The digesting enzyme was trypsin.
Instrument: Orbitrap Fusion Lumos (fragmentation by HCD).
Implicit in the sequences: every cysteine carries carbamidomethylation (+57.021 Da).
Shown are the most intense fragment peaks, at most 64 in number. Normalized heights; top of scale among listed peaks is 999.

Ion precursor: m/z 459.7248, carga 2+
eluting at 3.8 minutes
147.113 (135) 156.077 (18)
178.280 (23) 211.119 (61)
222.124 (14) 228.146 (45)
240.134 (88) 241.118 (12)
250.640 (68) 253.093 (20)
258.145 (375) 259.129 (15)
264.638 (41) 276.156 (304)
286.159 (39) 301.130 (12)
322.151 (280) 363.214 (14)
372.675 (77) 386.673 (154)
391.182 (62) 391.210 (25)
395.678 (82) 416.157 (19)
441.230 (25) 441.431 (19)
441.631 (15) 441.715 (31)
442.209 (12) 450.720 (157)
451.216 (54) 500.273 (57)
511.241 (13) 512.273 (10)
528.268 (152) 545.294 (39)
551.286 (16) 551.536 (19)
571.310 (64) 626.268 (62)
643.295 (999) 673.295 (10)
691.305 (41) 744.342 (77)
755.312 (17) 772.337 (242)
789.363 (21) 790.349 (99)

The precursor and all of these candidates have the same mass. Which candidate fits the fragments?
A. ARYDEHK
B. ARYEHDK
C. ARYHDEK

Answer: C

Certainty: 98%
Assigned peaks: 147.113 y1, 211.119 b2-NH3, 228.146 b2, 253.093 internal HD, 258.145 y2-H2O, 259.129 y2-NH3, 264.638 b4^2, 276.156 y2, 301.130 internal YH, 322.151 b5^2, 363.214 a3, 386.673 b6^2, 391.182 y3, 391.210 b3, 416.157 internal YHD, 450.720 prec-H2O^2, 451.216 prec-NH3^2, 500.273 a4, 511.241 b4-NH3, 528.268 b4, 626.268 b5-NH3, 643.295 b5, 673.295 y5-H2O, 691.305 y5, 744.342 a6, 755.312 b6-NH3, 772.337 b6